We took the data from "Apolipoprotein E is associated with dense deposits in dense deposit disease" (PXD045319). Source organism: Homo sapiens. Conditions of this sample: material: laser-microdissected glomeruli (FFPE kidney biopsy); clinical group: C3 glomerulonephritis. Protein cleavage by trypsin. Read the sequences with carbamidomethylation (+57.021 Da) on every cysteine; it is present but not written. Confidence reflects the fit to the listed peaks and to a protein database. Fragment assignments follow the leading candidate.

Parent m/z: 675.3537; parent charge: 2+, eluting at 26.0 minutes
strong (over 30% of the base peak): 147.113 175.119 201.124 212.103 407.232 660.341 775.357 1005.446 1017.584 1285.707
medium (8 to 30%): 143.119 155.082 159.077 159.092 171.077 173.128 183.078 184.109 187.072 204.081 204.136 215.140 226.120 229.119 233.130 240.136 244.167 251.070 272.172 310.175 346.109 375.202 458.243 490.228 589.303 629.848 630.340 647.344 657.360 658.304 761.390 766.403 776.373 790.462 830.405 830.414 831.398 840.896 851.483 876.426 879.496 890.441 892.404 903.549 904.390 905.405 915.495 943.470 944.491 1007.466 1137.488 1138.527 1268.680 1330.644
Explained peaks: 147.113 [y1 +K], 310.175 [y2 +Y], 407.232 [y3 +P], 790.462 [y6 +NRI], 903.549 [y7 +L], 1017.584 [y8 +N], 830.405 [b7], 943.470 [b8 +I], 766.403 [b7-CH4SO]
Proposed sequence: M[Oxidation]GQNLNRIPYK, secure, 99%
Modified residues: oxidation on M1 | Theoretical neutral mass: 1348.6922 Da | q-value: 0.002 | From protein: Scaffold protein ILK (ILK, Q13418) | Organism: Homo sapiens | Measured neutral mass: 1348.693 Da | Order taken from the database: M1-Q3, N6-R7